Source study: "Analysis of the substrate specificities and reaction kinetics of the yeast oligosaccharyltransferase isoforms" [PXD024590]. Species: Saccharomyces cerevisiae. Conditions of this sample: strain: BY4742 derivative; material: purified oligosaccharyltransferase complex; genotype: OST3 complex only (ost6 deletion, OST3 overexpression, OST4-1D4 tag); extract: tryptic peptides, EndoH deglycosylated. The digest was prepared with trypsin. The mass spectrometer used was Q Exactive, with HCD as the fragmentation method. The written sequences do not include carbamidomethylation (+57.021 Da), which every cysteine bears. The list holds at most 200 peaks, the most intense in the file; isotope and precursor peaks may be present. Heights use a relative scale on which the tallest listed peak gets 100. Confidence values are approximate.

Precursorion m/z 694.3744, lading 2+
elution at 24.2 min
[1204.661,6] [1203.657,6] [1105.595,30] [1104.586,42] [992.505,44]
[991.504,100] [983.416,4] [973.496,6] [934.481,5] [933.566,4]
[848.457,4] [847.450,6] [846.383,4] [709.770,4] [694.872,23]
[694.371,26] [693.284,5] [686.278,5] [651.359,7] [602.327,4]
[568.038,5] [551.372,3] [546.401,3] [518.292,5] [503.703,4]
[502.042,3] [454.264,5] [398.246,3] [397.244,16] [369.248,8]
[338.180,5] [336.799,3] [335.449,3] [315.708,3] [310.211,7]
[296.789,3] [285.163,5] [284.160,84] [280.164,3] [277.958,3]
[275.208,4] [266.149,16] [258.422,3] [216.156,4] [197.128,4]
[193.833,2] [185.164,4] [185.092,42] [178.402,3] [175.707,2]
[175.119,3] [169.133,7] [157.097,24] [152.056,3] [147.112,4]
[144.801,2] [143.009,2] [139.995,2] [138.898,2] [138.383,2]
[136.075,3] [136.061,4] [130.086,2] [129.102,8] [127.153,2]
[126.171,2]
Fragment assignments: 129.102 (y1-18), 130.086 (y1-17), 147.112 (y1), 157.097 (a2), 169.133 (internal-PV-28), 185.092 (b2), 197.128 (internal-PV), 266.149 (b3-18), 275.208 (y2), 284.160 (b3), 285.163 (b3 13C), 310.211 (internal-PVI), 369.248 (a4), 397.244 (b4), 398.246 (b4 13C), 454.264 (b5), 518.292 (y4), 602.327 (y11^2), 694.371 (precursor^2), 694.872 (precursor^2 13C), 847.450 (y7), 848.457 (y7 13C), 934.481 (y8), 973.496 (y9-18), 991.504 (y9), 992.505 (y9 13C), 1104.586 (y10), 1105.595 (y10 13C), 1203.657 (y11), 1204.661 (y11 13C)
Sequences that fit:
- SPVIGSSLENEKK, 99%
Chemical formula: C59H102N16O22
Precursor mass error: -0.9 ppm
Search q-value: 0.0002
Protein's organism: Saccharomyces cerevisiae
Precursor neutral mass: 1386.734 Da
Residues whose order the peaks leave open: S1-P2, S7-E9, N10-E11